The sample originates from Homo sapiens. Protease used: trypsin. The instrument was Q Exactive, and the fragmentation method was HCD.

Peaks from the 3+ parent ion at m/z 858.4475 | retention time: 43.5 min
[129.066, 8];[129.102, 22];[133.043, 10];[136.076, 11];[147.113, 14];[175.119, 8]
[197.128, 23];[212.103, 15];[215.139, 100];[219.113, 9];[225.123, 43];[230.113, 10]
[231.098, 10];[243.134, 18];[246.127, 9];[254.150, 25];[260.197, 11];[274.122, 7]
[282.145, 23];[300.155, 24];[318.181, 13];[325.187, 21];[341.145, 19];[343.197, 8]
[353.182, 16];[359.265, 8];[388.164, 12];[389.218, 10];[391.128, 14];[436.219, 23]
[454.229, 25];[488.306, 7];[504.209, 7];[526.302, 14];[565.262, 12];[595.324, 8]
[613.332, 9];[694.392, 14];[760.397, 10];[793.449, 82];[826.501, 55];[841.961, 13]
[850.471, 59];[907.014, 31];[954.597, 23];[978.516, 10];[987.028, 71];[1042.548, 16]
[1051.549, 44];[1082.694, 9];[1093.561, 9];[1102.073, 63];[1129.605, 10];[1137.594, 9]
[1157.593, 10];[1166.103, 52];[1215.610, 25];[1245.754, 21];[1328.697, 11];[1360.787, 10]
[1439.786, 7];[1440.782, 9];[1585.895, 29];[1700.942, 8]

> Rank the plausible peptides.
ELGATEC[Carbamidomethyl]INPQDYKKPIQEVLK [0.99]

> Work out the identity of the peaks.
int. GA 129.066; y1-H2O+ 129.102; immonium C(cam) 133.043; immonium Y 136.076; y1+ 147.113; int. NP 212.103; a2+ 215.139; b2-H2O+ 225.123; int. GAT 230.113; int. TE 231.098; b2+ 243.134; int. C[Carbamidomethyl]I-CO 246.127; y2+ 260.197; int. C[Carbamidomethyl]I 274.122; b3-H2O+ 282.145; b3+ 300.155; int. INP 325.187; int. PQD 341.145; int. LGAT 343.197; b4-H2O+ 353.182; y3+ 359.265; int. C[Carbamidomethyl]IN 388.164; int. TEC[Carbamidomethyl] 391.128; b5-H2O+ 454.229; y4+ 488.306; int. TEC[Carbamidomethyl]I 504.209; int. PQDYKK 760.397; y13++ 793.449; y7+ 826.501; y14-NH3++ 841.961; y14++ 850.471; y15++ 907.014; y8+ 954.597; y16-NH3++ 978.516; y16++ 987.028; y17-H2O++ 1042.548; y17++ 1051.549; y9+ 1082.694; y18-NH3++ 1093.561; y18++ 1102.073; y19++ 1137.594; y20++ 1166.103; y10+ 1245.754; y11+ 1360.787; y13+ 1585.895

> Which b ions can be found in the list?
b2 and b3.